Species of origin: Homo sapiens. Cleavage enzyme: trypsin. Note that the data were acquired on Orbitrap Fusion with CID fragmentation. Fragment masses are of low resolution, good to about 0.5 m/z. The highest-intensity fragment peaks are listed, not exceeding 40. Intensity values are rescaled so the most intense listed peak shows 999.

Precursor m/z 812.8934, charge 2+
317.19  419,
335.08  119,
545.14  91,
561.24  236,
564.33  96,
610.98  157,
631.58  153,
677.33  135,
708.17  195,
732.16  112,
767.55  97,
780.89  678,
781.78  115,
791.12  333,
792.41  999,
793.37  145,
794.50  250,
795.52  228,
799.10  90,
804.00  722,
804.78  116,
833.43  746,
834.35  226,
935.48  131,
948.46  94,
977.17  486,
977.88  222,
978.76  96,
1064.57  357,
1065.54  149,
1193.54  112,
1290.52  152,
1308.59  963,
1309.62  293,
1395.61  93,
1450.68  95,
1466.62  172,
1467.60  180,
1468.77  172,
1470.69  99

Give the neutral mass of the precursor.
First m/z − 1.00728, then × 2: 1623.772 Da.

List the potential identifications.
  (+229.16)-SSC(+57.02)LDTTQADAAR [99%]

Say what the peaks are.
833.43 → y(8)
948.46 → y(9)
1308.59 → y(12)
564.33 → b(3)
677.33 → b(4)
792.41 → b(5)
1193.54 → b(9)
1450.68 → b(12)
317.19 → y(3) or b(1)
1290.52 → y(12)-H2O or b(10)-H2O
804.00 → parent-H2O²⁺
793.37 → b(5) isotope
834.35 → y(8) isotope
1309.62 → y(12) isotope

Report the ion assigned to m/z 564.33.
Identity of m/z 564.33: b(3) - the first 3 residues (SSC), charge 1+.

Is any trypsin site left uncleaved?
The peptide contains none.

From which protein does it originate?
Protein dispatched homolog 2 (DISP2, A7MBM2), residues 351 to 363.

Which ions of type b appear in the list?
b3, b4, b5, b9 and b12.